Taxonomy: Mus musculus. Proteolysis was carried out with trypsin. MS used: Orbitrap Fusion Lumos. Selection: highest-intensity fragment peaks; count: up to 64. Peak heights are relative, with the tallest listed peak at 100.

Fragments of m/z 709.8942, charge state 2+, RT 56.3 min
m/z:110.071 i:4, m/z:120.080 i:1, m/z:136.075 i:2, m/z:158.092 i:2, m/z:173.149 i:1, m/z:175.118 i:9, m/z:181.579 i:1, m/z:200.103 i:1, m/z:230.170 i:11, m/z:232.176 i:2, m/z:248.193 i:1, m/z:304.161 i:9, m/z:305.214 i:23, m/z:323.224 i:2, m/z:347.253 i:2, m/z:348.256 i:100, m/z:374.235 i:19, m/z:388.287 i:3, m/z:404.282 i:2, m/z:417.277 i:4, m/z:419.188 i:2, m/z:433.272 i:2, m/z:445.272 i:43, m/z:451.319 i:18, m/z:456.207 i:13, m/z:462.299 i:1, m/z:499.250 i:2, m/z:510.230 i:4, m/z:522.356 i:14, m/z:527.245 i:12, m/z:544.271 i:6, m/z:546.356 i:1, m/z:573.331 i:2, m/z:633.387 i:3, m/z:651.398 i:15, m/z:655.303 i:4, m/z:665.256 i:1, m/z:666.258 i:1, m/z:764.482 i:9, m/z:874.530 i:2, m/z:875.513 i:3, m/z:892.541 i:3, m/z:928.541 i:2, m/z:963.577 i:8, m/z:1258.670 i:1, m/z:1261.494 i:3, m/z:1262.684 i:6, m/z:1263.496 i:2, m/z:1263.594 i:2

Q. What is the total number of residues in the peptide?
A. The peptide has 7 residues.

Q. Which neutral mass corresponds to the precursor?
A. It is 1417.774 Da, since (m/z − 1.00728) × 2 gives that value.

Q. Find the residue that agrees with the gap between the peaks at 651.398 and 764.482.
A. Gap: 113.084 | Match: leucine or isoleucine (L/I) | Residue mass: 113.084

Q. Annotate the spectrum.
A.
mz,ion
451.32,y1 +K(tmtpro)
522.36,y2 +A
651.40,y3 +E
764.48,y4 +I
892.54,y5 +Q
963.58,y6 +A
456.21,b1 +(tmtpro)-C(triox)
527.25,b2 +A
655.30,b3 +Q
633.39,y3-18
374.24,y4-17^2+
874.53,y5-18
875.51,y5-17
499.25,a2
305.21,cleaved tag

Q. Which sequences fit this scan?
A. (tmtpro)-C(triox)AQIEAK(tmtpro) 0.90

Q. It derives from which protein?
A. Nucleosome assembly protein 1-like 1 (Nap1l1, P28656), residues 88 to 94.

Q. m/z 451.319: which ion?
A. For m/z 451.319, the assignment is y1: the last residue (K), charge 1+.

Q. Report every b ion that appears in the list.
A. b1, b2 and b3.